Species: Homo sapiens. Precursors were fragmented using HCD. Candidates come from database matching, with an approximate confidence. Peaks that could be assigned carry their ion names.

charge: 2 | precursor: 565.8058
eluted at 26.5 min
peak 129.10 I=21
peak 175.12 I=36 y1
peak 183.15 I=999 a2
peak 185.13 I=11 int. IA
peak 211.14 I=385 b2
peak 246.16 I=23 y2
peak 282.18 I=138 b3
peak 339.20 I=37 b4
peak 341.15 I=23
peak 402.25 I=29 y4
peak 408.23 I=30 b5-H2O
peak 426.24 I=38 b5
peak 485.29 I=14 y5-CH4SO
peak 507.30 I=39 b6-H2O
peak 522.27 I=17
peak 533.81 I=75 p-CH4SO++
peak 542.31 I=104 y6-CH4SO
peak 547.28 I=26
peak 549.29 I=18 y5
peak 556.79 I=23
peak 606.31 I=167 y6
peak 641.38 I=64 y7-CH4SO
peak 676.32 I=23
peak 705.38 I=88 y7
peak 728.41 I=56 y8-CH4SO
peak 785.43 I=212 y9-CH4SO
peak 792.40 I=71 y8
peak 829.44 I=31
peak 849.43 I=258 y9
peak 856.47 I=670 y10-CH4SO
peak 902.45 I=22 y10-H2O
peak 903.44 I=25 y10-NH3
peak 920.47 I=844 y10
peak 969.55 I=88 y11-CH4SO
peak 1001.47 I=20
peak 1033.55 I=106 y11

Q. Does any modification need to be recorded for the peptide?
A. Yes. What should be reported: oxidation on M8.

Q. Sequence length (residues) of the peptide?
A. Residues: 12.

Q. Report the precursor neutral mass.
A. The neutral mass is 1129.597 Da, from (m/z − 1.00728) × 2.

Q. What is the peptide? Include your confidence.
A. PIAGSVGM[+15.9949]GVAR 0.99

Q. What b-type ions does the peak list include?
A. b2, b3, b4 and b5.

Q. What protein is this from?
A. Protein Smaug homolog 2 (SAMD4B, Q5PRF9), residues 559 to 570.

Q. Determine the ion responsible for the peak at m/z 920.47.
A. The peak at m/z 920.47 is y10: the last 10 residues (AGSVGMGVAR), charge 1+.